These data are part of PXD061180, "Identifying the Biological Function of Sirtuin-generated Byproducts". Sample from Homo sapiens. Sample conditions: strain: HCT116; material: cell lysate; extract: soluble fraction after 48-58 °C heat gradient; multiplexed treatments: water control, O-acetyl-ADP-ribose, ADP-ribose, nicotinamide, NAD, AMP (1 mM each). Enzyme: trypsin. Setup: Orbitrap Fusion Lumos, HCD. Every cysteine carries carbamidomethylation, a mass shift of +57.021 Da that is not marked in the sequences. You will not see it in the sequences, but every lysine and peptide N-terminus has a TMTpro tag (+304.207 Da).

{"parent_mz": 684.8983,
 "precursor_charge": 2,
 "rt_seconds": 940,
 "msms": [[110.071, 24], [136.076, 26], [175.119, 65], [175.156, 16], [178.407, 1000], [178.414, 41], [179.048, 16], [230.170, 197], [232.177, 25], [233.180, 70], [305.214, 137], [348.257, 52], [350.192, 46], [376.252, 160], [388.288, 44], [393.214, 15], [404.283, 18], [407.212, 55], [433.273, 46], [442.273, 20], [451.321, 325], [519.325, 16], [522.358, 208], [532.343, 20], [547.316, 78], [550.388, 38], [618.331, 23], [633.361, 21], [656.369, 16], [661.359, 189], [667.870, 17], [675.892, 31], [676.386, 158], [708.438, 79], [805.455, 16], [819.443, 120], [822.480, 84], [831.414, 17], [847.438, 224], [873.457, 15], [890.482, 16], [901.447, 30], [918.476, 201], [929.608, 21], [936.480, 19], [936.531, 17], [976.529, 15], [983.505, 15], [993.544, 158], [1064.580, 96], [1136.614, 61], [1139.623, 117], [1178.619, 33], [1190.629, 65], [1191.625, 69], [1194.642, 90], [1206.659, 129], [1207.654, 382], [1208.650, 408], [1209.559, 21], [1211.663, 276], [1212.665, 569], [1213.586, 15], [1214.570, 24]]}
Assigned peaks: {"y1+": 451.32, "y2+": 522.36, "y3+": 708.44, "y4+": 822.48, "y5+": 936.53, "y6+": 993.54, "b1+": 376.25, "b2+": 433.27, "b3+": 547.32, "b4+": 661.36, "b5+": 847.44, "b6+": 918.48, "y4-NH3+": 805.46, "b6-NH3+": 901.45, "a1+": 348.26, "a3+": 519.33, "a4+": 633.36, "a5+": 819.44, "a6+": 890.48, "parent-H2O++": 675.89, "parent-NH3++": 676.39, "intact tag": 305.21}
Candidate peptides: {"AGNNWAK": "99%"}
Mods: only the fixed ones | Elemental formula: C49[13C]14H99N13[15N]4O16 | Theoretical neutral mass: 1367.7807 Da | Mass error: +1.0 ppm | Cleavages seen: 6 of 6 | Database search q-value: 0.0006 | Specificity: one end was not made by the enzyme | Residues the ladder does not order: none